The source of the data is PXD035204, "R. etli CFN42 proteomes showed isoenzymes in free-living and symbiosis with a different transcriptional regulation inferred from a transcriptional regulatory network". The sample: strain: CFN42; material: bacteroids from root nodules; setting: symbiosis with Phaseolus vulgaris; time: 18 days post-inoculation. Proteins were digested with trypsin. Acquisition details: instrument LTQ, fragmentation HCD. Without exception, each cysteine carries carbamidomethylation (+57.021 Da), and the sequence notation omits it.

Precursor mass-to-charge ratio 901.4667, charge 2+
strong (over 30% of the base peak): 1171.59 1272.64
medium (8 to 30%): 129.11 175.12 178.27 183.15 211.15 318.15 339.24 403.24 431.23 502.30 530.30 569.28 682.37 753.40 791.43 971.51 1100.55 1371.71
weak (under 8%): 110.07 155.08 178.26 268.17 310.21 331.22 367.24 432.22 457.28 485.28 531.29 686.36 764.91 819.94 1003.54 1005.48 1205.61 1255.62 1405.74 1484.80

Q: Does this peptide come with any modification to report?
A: No, there is none to report.

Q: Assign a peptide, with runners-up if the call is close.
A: YGPLVTAEAFALHQER (99%)

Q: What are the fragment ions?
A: y1 175.12, y3 432.22, y4 569.28, y5 682.37, y6 753.40, y8 971.51, y9 1100.55, y10 1171.59, y11 1272.64, y12 1371.71, y12^2 686.36, y13 1484.80, y14^2 791.43, y15^2 819.94, b3 318.15, b4 431.23, b5 530.30, y11-NH3 1255.62, a4 403.24, a5 502.30, internal GP 155.08, internal PL-CO 183.15, internal PL 211.15, internal GPL 268.17, internal PLV 310.21, internal GPLV 367.24, H immonium 110.07

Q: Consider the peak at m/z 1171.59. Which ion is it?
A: m/z 1171.59 corresponds to y10, i.e. the last 10 residues (AEAFALHQER), charge 1+.

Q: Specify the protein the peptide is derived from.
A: Indoleacetamide hydrolase (RHE_PE00322, Q2K0W3), residues 303 to 318.

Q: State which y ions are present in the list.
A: y1, y3, y4, y5, y6, y8, y9, y10, y11, y12, y13, y14 and y15.